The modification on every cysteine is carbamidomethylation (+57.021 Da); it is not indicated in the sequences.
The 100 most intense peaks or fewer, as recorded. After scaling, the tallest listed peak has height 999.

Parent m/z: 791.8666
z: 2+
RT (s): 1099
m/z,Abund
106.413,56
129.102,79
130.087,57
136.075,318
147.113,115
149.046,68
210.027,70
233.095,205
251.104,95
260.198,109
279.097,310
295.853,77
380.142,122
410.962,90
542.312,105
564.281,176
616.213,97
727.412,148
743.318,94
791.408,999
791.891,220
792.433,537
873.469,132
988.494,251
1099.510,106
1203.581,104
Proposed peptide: YDTSQDEQNELLK
Estimated probability: 99%
Alternatives: none
Elemental formula: C66H103N17O28
Error: +1.8 ppm
Explained intensity: 38%
Cleavages seen: 6 of 12
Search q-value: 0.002
Taxon: Homo sapiens
Fragment assignments:
- imm. Y, 136.075
- b2+, 279.097
- y8+, 988.494
- y7+, 873.469
- b3+, 380.142
- y1+, 147.113
- y2+, 260.198
- y9-NH3+, 1099.510
- y10+, 1203.581
- a2+, 251.104
- y1-H2O+, 129.102
- y1-NH3+, 130.087

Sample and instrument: The analysed material came from Homo sapiens. Experimental condition: material: sperm; extract: acid-extracted protamines, gel bands of protamine 1 and 2. Protease used: trypsin. Tandem mass spectra were obtained on Orbitrap Fusion Lumos.